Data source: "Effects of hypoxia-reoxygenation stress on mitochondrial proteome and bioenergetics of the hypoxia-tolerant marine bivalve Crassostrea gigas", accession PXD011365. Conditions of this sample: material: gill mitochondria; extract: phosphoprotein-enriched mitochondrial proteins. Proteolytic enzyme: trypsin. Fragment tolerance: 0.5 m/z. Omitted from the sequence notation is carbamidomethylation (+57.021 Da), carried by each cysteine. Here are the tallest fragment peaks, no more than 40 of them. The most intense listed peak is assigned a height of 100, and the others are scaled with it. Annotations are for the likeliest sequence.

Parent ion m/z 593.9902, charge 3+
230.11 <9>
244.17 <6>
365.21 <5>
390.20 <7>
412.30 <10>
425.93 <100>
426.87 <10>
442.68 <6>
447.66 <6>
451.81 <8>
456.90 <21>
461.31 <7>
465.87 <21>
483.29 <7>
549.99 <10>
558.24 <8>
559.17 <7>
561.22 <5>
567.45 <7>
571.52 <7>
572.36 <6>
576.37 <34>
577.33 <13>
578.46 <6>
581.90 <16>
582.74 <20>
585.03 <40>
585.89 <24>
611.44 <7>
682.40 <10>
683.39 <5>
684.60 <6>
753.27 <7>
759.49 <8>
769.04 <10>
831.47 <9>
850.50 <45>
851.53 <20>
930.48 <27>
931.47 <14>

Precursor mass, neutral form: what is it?
The expression (m/z − 1.00728) × 3 evaluates to 1778.949 Da.

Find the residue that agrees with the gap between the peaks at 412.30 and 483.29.
The separation is 70.99, consistent with alanine (A) at residue mass 71.04.

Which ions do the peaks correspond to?
y2+ at 244.17, y4+ at 412.30, y5+ at 483.29, y7+ at 682.40, y9+ at 850.50, y9++ at 425.93, y10++ at 461.31, b10+ at 930.48, b10++ at 465.87, b12++ at 549.99, b13++ at 585.03, b17++ at 769.04, b10-H2O++ at 456.90, b13-H2O++ or y13++ at 576.37, y7+ 13C at 683.39, y9+ 13C at 851.53, b10+ 13C at 931.47

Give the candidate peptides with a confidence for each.
1. VTKLEGGSSAPAAQAPAPK	0.99

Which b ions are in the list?
b10, b12, b13 and b17.

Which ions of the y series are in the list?
y2, y4, y5, y7, y9 and y10.